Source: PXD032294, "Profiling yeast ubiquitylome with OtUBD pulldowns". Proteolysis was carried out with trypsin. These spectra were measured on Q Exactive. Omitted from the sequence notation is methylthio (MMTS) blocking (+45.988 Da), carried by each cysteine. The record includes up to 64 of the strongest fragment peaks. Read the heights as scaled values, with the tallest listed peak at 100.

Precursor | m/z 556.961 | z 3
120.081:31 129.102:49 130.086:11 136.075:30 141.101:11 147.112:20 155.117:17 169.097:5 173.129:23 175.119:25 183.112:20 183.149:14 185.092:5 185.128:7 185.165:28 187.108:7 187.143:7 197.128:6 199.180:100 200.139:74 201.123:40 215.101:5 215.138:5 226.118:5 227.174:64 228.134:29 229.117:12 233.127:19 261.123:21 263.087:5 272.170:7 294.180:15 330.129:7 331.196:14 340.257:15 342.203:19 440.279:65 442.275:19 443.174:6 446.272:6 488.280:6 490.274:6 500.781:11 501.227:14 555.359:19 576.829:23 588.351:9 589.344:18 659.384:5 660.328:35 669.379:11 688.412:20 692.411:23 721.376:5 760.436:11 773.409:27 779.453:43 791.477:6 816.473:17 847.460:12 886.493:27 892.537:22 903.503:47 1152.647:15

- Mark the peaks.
  175.12 y1 +R; 272.17 y2 +P; 442.28 y4 +VA; 555.36 y5 +L; 692.41 y6 +H; 779.45 y7 +S; 892.54 y8 +L; 1152.65 y10 +PY; 576.83 y10 2+; 721.38 y13 2+ +SSD; 228.13 b2 +NL; 200.14 a2; 136.08 immonium Y

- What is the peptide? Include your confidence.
  NLSSDPYLSHLVAPR, probability 99%

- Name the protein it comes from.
  Inhibitory regulator protein IRA2 (IRA2, P19158), residues 931 to 945.

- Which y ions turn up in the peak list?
  y1, y2, y4, y5, y6, y7, y8, y10 and y13.

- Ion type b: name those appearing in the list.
  b2.

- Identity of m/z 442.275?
  What appears at m/z 442.275 is y4, namely the last 4 residues (VAPR), charge 1+.